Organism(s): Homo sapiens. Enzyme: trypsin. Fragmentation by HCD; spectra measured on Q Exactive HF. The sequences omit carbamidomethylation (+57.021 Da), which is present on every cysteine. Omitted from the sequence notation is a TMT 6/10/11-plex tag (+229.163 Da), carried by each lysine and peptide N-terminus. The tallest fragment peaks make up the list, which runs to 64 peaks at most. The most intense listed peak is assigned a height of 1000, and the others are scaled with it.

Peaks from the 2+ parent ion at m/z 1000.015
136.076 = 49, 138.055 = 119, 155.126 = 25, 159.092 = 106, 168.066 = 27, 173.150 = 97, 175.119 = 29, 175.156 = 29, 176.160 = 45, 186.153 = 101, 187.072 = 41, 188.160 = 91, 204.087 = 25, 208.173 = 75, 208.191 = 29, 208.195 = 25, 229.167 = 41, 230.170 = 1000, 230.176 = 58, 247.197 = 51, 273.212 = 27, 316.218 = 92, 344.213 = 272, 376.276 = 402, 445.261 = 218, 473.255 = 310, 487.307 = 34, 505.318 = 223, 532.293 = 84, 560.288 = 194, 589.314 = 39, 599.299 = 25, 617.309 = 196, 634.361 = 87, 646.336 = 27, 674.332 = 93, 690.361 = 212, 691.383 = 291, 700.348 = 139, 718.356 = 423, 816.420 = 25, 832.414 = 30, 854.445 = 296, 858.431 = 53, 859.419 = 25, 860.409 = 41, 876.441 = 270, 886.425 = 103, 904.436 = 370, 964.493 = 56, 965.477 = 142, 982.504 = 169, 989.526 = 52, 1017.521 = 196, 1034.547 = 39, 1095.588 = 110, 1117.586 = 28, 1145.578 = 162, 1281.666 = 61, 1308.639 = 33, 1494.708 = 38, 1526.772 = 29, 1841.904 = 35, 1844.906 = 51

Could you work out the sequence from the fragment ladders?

The precursor, m/z 1000.015 with charge state 2+, has neutral mass 1998.015 Da.

With water plus a proton (19.018) as the starting point, the y ladder from the C-terminus reads:
y1 376.276: +357.258 = K(+229.16)
y2 505.318: +129.042 = E
y3 634.361: +129.043 = E
y4 691.383: +57.022 = G
y5 854.445: +163.062 = Y
y6 982.504: +128.059 = Q
y7 1095.588: +113.084 = L/I
y8 1281.666: +186.078 = W
y(n) 1526.772: +245.106 = residues left unassigned
Interval from the last y ion to the full peptide (MH+): 472.25 = a gap, perhaps D + Q, or E + N, or G + W, after taking off the terminal +229.16

b ladder from the N-terminus, baseline proton = 1.007:
b1 344.213: +343.206 = N with the terminal +229.16
b2 473.255: +129.042 = E
b3 560.288: +87.033 = S
b4 617.309: +57.021 = G
b5 718.356: +101.047 = T
b6 904.436: +186.080 = W
b7 1017.521: +113.085 = L/I
b8 1145.578: +128.057 = Q
b9 1308.639: +163.061 = Y
b(n) 1494.708: +186.069 = a gap, perhaps W, or A + D, or E + G
From the last b ion to the whole peptide (MH+, less water): 486.30 = a gap, perhaps E + K(+229.16)

Assigned peptide NESGTWIQYGEEK, theoretical mass 1998.010 Da. Telling L from I takes more than these masses.

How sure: confident
Interpreted peaks: 376.276 -> y1, 505.318 -> y2, 634.361 -> y3, 691.383 -> y4, 854.445 -> y5, 982.504 -> y6, 1095.588 -> y7, 1281.666 -> y8, 1526.772 -> y11, 344.213 -> b1, 473.255 -> b2, 560.288 -> b3, 617.309 -> b4, 718.356 -> b5, 904.436 -> b6, 1017.521 -> b7, 1145.578 -> b8, 1308.639 -> b9, 1494.708 -> b11, 487.307 -> y2-H2O, 964.493 -> y6-H2O, 965.477 -> y6-NH3, 599.299 -> b4-H2O, 700.348 -> b5-H2O, 886.425 -> b6-H2O, 316.218 -> a1, 445.261 -> a2, 532.293 -> a3, 589.314 -> a4, 690.361 -> a5, 876.441 -> a6, 989.526 -> a7, 1117.586 -> a8, 187.072 -> internal-GE, 136.076 -> Imm-Y, 159.092 -> Imm-W, 230.170 -> whole tag